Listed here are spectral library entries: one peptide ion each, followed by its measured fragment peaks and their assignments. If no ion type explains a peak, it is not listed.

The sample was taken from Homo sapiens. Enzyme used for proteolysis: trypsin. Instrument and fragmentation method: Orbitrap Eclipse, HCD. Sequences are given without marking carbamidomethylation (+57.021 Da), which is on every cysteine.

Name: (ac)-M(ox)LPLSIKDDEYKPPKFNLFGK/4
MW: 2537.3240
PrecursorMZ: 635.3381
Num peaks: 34
120.081 22 Imm-F
129.102 48 y1-H2O+
136.075 14 Imm-Y
147.113 10 y1+
162.058 7 a1+
173.129 4 internal LS-CO
183.114 4 internal LS-H2O
183.149 21 internal LP-CO
190.053 100 b1+
200.140 7 internal NL-CO
201.123 6 internal LS
204.135 11 y2+
211.144 17 internal LP
228.135 4 internal NL
298.176 4 internal PLS
323.209 4 internal KPP
351.203 7 y3+
524.302 35 y9++
559.803 6 y19++++
560.058 12 y19++++ iso1
609.320 5 y15+++
676.028 7 y17+++
676.364 10 y17+++ iso1
713.717 7 y18+++
746.073 24 y19+++
783.766 12 y20+++
849.436 6 y14++
849.939 7 y14++ iso1
913.476 7 y15++
950.546 9 y8+
970.020 4 y16++
1013.540 12 y17++
1047.598 32 y9+
1070.080 6 y18++
Reliability: 0.99

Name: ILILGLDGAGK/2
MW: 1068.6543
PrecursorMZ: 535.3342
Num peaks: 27
129.102 3 y1-H2O+
130.086 2 y1-NH3+
143.117 1 internal LG-CO
147.113 2 y1+
171.113 2 internal LG
186.124 2 y2-H2O+
199.180 100 a2+
204.134 11 y2+
227.175 99 b2+
244.093 2 internal DGA
275.171 5 y3+
284.197 5 internal ILG
286.139 2 internal GLD
301.115 2 internal DGAG
332.193 24 y4+
340.260 15 b3+
397.281 2 internal LILG
399.224 3 internal LGLD
429.207 1 y5-H2O+
447.220 14 y5+
560.303 6 y6+
599.316 2 y7-H2O+
617.325 67 y7+
712.397 3 y8-H2O+
730.409 68 y8+
843.493 56 y9+
956.580 13 y10+
Reliability: 0.99

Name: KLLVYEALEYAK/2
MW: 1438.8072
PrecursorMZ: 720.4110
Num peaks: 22
129.102 78 y1-H2O+
130.086 17 y1-NH3+
136.076 100 Imm-Y
147.113 22 y1+
185.128 4 internal AL
201.123 19 y2-NH3+
218.150 5 y2+
242.188 6 b2+
337.262 5 b3-H2O+
355.271 4 b3+
381.215 9 y3+
426.345 5 a4+
454.341 9 b4+
510.254 8 y4+
623.334 6 y5+
694.376 7 y6+
823.420 7 y7+
986.477 27 y8+
1059.612 7 b9+
1085.560 16 y9+
1198.634 17 y10+
1311.732 8 y11+
Reliability: 0.99